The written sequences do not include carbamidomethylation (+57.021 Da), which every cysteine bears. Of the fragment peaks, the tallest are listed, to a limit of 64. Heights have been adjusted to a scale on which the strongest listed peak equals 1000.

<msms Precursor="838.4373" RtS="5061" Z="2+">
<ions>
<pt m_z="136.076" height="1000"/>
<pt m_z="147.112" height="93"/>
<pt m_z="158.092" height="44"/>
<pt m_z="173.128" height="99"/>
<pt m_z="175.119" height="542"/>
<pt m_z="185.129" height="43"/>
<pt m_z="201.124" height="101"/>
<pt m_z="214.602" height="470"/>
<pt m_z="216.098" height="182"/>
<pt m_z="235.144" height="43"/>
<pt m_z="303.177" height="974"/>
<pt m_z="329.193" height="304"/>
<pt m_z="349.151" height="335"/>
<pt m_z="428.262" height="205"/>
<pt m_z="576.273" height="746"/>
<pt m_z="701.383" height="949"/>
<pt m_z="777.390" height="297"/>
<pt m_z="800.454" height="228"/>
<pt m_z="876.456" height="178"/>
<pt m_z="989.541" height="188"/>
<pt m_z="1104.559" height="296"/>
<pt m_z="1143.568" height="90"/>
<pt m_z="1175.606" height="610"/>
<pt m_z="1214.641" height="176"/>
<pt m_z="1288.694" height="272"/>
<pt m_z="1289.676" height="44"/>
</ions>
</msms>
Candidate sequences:
#1 TNTALADLVFSDVPGR	0.99
Calculated monoisotopic mass: 1674.8577 Da
Mass error: +1.4 ppm
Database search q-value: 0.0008
Ions assigned: 1175.606 = y(11) | 175.119 = y(1) | 329.193 = y(3) | 777.390 = y(7) | 1104.559 = y(10) | 1288.694 = y(12) | 428.262 = y(4) | 989.541 = y(9) | 216.098 = b(2) | 876.456 = y(8) | 158.092 = y(1)-NH3

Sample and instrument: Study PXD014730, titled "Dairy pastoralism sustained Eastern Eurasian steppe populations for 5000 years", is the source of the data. Ancient dental calculus from individuals at archaeological sites in the Eastern Eurasian steppe was analysed by shotgun proteomics to detect dietary milk proteins. The aim was to date the onset of ruminant and horse dairying across about 5000 years. Sample conditions: organism: Homo sapiens (ancient); material: dental calculus; extract: demineralized, SP3 protein extraction. Digestion enzyme: trypsin. What were the spectra measured on? Q Exactive.